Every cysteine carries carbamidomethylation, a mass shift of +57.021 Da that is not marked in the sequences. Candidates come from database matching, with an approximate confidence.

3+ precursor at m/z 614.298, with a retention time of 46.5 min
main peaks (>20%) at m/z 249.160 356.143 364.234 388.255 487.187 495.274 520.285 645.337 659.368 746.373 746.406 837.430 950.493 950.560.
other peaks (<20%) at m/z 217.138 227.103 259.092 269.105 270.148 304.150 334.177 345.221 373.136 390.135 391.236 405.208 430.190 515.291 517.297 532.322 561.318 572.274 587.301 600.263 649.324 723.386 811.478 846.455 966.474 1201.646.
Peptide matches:
#1 LIHMLDNEEPEEMLK [99%]
Formula: C79H129N19O27S2
Identified fragments: y6 (746.373), b3 (364.234), EEP internal (356.143), PEEM internal (487.187), b7 (837.430), b4 (495.274), y4 (520.285), b6 (723.386), y5 (649.324), b8 (966.474), EEM internal (390.135), y3 (391.236), NEE internal (373.136)

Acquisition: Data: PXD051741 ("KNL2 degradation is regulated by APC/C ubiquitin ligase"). Biological source: Arabidopsis thaliana. Experimental condition: extract: IgG bead affinity purification, in-gel tryptic digest. The proteins were cleaved with trypsin. Acquisition instrument: maXis.